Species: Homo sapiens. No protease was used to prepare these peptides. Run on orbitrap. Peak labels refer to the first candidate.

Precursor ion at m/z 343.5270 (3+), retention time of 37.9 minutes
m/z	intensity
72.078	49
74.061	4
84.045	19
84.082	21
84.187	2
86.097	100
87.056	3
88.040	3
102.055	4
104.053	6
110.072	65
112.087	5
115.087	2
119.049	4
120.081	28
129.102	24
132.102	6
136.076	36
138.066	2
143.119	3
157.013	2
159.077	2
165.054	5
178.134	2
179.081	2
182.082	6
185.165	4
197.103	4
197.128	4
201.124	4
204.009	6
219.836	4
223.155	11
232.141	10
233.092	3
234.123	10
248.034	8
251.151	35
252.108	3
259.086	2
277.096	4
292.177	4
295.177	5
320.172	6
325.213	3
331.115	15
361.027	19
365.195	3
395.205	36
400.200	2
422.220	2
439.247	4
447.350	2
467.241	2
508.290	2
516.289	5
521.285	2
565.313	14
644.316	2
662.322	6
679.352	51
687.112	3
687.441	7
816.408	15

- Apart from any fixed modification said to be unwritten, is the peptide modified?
  No, none to report.

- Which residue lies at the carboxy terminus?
  Y, tyrosine.

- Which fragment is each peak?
  immonium L/I = 86.097; immonium N = 87.056; immonium H = 110.072; immonium R-NH3 = 112.087; immonium Y = 136.076; y1 = 182.082; a2 = 185.165; internal LH-CO = 223.155; internal LH = 251.151; internal HN = 252.108; y2-H2O = 320.172; internal LHN = 365.195; y3 = 395.205; y7-NH3++ = 400.200; y4 = 508.290; b5 = 521.285; y5 = 565.313; y6-NH3 = 662.322; y6 = 679.352; y7 = 816.408

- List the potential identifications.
    VLHNGLGRY 0.99

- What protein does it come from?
  Large ribosomal subunit protein mL43 (MRPL43, Q8N983), residues 14 to 22.

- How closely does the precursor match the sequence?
  From the calculated m/z, 343.5260, an error of +2.8 ppm follows.